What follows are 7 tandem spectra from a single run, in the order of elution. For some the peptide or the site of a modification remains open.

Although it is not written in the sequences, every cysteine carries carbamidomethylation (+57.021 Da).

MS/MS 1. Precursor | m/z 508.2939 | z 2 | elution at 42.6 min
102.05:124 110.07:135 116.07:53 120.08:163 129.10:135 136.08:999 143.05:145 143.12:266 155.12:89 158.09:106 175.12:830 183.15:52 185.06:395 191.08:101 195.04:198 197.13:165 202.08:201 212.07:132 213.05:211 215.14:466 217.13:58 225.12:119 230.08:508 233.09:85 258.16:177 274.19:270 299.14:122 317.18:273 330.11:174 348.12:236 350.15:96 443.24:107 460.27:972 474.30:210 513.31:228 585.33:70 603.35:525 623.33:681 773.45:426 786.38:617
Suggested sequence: ELGIETVVR
Est. probability: 99%
Mass error: +2.2 ppm | Intensity explained: 29% | Backbone bonds with an ion: 5 of 8 | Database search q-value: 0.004 | Protein: Citrate lyase beta chain (TPE_1046, S5ZLT5) | Observed mass: 1014.573 Da
Assignments: 175.12: y1+; 603.35: y5+; 215.14: a2+; 773.45: y7+; 274.19: y2+; 474.30: y4+; 102.05: a1+; 225.12: b2-H2O+; 158.09: y1-NH3+; 585.33: y5-H2O+

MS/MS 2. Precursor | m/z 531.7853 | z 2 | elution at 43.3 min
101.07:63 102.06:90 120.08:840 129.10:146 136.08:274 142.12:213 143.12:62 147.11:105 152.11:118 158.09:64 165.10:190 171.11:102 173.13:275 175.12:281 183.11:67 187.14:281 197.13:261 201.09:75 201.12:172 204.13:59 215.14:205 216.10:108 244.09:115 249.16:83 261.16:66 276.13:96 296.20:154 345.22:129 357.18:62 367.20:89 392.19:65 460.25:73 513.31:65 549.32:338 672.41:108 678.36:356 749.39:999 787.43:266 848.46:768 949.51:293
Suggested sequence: KM(+15.99)IEGGVAGGK
Est. probability: 90%
Mass error: +2.0 ppm | Intensity explained: 10% | Backbone bonds with an ion: 4 of 10 | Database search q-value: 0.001 | Protein: Putative K(+)-stimulated pyrophosphate-energized sodium pump (hppA, S6A377) | Observed mass: 1061.556 Da
Assignments: 787.43: y9+; 129.10: y1-H2O+; 147.11: y1+; 276.13: b2+; 102.06: Imm-E; 261.16: y3+; 204.13: y2+
Probably mixed in: LTVAEFQVR, charge 2, m/z 531.80; its peaks: 175.12: y1+; 215.14: b2+; 549.32: y4+; 678.36: y5+; 749.39: y6+; 848.46: y7+; 949.51: y8+

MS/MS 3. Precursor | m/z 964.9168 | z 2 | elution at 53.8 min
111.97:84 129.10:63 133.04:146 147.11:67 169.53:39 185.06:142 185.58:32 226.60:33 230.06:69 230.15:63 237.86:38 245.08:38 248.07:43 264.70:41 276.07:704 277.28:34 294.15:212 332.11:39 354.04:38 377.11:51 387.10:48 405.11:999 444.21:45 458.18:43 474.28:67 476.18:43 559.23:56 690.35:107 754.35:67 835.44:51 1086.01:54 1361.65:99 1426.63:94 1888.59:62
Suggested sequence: CDEVCGGGLNISEMIM(+15.99)K
Est. probability: 85%
Alternatives: other, 15%
Mass error: +2.2 ppm | Intensity explained: 74% | Backbone bonds with an ion: 5 of 16 | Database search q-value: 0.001 | Protein: (Fe-S)-binding protein (TPE_1245, S5ZU81) | Observed mass: 1927.819 Da
Assignments: 405.11: b3+; 276.07: b2+; 294.15: y2+; 133.04: a1+; 690.35: y6-CH4SO+; 1361.65: y13-CH4SO+; 474.28: y4-CH4SO+; 147.11: y1+; 754.35: y6+; 230.15: y2-CH4SO+; 129.10: y1-H2O+; 377.11: a3+; 387.10: b3-H2O+; 444.21: internal NISE; 248.07: a2+; 245.08: internal DE

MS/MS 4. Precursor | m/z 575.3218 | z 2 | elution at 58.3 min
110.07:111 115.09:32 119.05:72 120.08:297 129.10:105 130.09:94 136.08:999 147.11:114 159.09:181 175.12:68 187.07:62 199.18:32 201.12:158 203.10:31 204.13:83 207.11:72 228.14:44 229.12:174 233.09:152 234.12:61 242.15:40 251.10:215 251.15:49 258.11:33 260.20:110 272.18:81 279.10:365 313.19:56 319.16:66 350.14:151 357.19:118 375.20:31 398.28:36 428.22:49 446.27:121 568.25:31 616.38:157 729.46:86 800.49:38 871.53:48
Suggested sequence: YDAAIGLWLK
Est. probability: 99%
Mass error: +5.3 ppm | Intensity explained: 64% | Backbone bonds with an ion: 7 of 9 | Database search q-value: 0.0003 | Protein: Bifunctional purine biosynthesis protein PurH (purH, S5ZNV0) | Observed mass: 1148.629 Da
Assignments: 136.08: Imm-Y; 279.10: b2+; 251.10: a2+; 159.09: Imm-W; 616.38: y5+; 350.14: b3+; 446.27: y3+; 357.19: internal GLW; 147.11: y1+; 260.20: y2+; 129.10: y1-H2O+; 130.09: y1-NH3+; 729.46: y6+; 187.07: internal DA; 313.19: internal AAIG; 871.53: y8+; 242.15: internal AIG; 800.49: y7+; 258.11: internal DAA

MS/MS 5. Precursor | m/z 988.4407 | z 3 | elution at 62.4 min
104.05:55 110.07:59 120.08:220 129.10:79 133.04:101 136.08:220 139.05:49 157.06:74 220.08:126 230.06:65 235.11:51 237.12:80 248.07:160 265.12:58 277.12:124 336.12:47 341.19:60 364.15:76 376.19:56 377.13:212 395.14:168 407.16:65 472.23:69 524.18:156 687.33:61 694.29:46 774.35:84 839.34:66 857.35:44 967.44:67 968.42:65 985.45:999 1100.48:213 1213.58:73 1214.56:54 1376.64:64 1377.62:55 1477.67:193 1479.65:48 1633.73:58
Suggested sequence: CSFEVAGYDLGMGVTYLDPNSSQMGHK
Est. probability: 98%
Mass error: +2.3 ppm | Intensity explained: 89% | Backbone bonds with an ion: 12 of 26 | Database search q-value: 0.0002 | Protein: Ornithine carbamoyltransferase (argF, S6A930) | Observed mass: 2962.300 Da
Assignments: 985.45: y9+; 120.08: Imm-F; 136.08: Imm-Y; 1100.48: y10+; 377.13: b3-H2O+; 1477.67: y13+; 395.14: b3+; 248.07: b2+; 524.18: b4+; 220.08: a2+; 277.12: internal FE; 133.04: a1+; 774.35: y7+; 237.12: internal TY-CO; 129.10: y1-H2O+; 364.15: internal SFE; 472.23: y4+; 967.44: y9-H2O+; 230.06: b2-H2O+; 407.16: internal AGYD; 968.42: y9-NH3+; 1376.64: y12+; 687.33: y6+; 341.19: y3+; 110.07: Imm-H; 265.12: internal TY; 376.19: internal FEV; 104.05: Imm-M; 235.11: internal SF; 336.12: internal GYD; 694.29: b6+

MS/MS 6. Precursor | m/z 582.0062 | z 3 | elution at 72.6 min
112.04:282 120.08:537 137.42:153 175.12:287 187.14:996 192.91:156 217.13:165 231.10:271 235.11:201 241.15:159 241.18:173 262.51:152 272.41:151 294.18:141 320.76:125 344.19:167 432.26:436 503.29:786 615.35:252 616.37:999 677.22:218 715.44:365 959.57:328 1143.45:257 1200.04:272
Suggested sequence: TLTELNIPFVLAGSIR
Est. probability: 90%
Mass error: +2.1 ppm | Intensity explained: 62% | Backbone bonds with an ion: 6 of 15 | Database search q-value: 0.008 | Protein: Arginine dihydrolase ArgZ/ArgE-like C-terminal second subdomain domain-containing protein (TPE_0504, S5ZSD7) | Observed mass: 1742.997 Da
Assignments: 616.37: y6+; 187.14: a2+; 503.29: y5+; 120.08: Imm-F; 432.26: y4+; 715.44: y7+; 959.57: y9+; 175.12: y1+; 231.10: internal TE

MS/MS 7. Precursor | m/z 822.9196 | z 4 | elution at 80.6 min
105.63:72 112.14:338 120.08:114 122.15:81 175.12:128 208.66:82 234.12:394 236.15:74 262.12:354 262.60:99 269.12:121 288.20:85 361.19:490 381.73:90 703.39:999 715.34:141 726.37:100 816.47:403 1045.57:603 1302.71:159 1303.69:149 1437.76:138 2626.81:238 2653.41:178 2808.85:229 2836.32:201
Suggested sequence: NFVAETASDSPAPGGGSVSALAGSLSAALGQMVIR
Est. probability: 60%
Alternatives: other, 40%
Observed mass: 3287.649 Da
Assignments: 703.39: y6+; 1045.57: y10+; 361.19: b3+; 816.47: y7+; 234.12: a2+; 262.12: b2+; 1302.71: y13+; 715.34: b7-H2O+; 175.12: y1+; 269.12: internal PGGG; 120.08: Imm-F; 288.20: y2+

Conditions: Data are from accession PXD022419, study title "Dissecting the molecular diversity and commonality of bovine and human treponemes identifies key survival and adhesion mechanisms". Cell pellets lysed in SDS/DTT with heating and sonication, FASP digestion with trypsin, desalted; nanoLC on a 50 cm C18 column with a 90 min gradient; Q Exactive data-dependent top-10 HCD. The sample: organism: Treponema pedis; material: cell pellet. Digestion: trypsin. Recorded on Q Exactive.